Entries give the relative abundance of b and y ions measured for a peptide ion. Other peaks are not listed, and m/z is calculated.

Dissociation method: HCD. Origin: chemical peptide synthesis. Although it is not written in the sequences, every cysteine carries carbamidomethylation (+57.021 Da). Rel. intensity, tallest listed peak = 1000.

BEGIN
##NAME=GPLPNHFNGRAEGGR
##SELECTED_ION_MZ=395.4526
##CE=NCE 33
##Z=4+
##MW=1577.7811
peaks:
155.081/580 <b2>
175.119/260 <y1>
232.140/20 <y2>
245.124/20 <y5²⁺>
268.166/20 <b3>
289.162/190 <y3>
351.686/90 <y7²⁺>
367.516/310 <y10³⁺>
405.531/180 <y11³⁺>
408.707/400 <y8²⁺>
418.204/70 <y4>
437.882/370 <y12³⁺>
475.576/40 <y13³⁺>
482.241/1000 <y9²⁺>
489.242/150 <y5>
550.771/890 <y10²⁺>
607.792/780 <y11²⁺>
656.319/230 <y12²⁺>
END

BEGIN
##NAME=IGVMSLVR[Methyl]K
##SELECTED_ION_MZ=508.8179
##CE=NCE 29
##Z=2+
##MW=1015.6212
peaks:
147.113/50 <y1>
171.113/270 <b2>
270.181/410 <b3>
308.711/20 <y5²⁺>
317.230/60 <y2>
374.231/270 <y6²⁺>
401.222/40 <b4>
416.298/130 <y3>
423.765/350 <y7²⁺>
435.765/10 <b8²⁺>
452.276/670 <y8²⁺>
529.382/150 <y4>
601.338/20 <b6>
616.414/890 <y5>
747.455/1000 <y6>
846.523/140 <y7>
870.523/20 <b8>
903.544/520 <y8>
END

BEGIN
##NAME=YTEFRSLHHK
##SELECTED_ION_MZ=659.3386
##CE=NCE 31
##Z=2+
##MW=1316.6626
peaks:
147.113/70 <y1>
265.118/40 <b2>
284.172/380 <y2>
421.231/60 <y3>
462.762/90 <y7²⁺>
517.756/70 <b8²⁺>
527.283/40 <y8²⁺>
577.807/60 <y9²⁺>
586.286/280 <b9²⁺>
621.347/20 <y5>
697.330/50 <b5>
777.448/20 <y6>
784.362/20 <b6>
897.446/130 <b7>
924.516/40 <y7>
1034.505/1000 <b8>
1053.559/60 <y8>
1154.607/20 <y9>
1171.564/100 <b9>
END

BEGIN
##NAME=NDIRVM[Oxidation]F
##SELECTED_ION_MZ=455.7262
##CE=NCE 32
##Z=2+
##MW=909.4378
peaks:
166.086/970 <y1>
230.077/540 <b2>
313.122/180 <y2>
343.161/70 <b3>
412.190/110 <y3>
499.262/340 <b4>
568.291/940 <y4>
598.331/190 <b5>
681.375/1000 <y5>
745.366/150 <b6>
796.402/510 <y6>
END

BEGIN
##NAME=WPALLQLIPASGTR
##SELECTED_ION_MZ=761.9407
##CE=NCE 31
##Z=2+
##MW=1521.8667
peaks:
175.119/30 <y1>
284.139/100 <b2>
355.176/310 <b3>
420.220/30 <y4>
468.261/130 <b4>
491.257/20 <y5>
581.345/100 <b5>
588.310/1000 <y6>
668.901/190 <y13²⁺>
701.394/460 <y7>
709.403/80 <b6>
814.478/510 <y8>
822.487/80 <b7>
935.571/60 <b8>
942.537/800 <y9>
1055.621/660 <y10>
1168.705/290 <y11>
1239.742/290 <y12>
1336.795/120 <y13>
END

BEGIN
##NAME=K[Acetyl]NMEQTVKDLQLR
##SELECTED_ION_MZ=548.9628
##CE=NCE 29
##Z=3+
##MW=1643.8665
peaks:
175.119/50 <y1>
285.156/220 <b2>
288.203/40 <y2>
386.737/100 <y6²⁺>
416.196/40 <b3>
416.262/50 <y3>
436.272/30 <y7²⁺>
486.795/50 <y8²⁺>
529.346/100 <y4>
545.239/20 <b4>
550.825/140 <y9²⁺>
558.771/30 <b9²⁺>
615.346/280 <y10²⁺>
644.373/260 <y5>
680.866/1000 <y11²⁺>
737.888/900 <y12²⁺>
772.468/240 <y6>
774.345/30 <b6>
871.536/60 <y7>
972.584/70 <y8>
1100.642/30 <y9>
1229.685/10 <y10>
END

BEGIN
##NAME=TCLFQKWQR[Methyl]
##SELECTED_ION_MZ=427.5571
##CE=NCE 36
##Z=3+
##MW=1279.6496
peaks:
189.135/480 <y1>
262.086/260 <b2>
316.187/70 <y4²⁺>
317.193/380 <y2>
375.170/70 <b3>
380.217/40 <y5²⁺>
453.751/160 <y6²⁺>
503.272/1000 <y3>
510.293/40 <y7²⁺>
590.308/50 <y8²⁺>
631.367/770 <y4>
759.426/470 <y5>
906.494/370 <y6>
1019.578/20 <y7>
END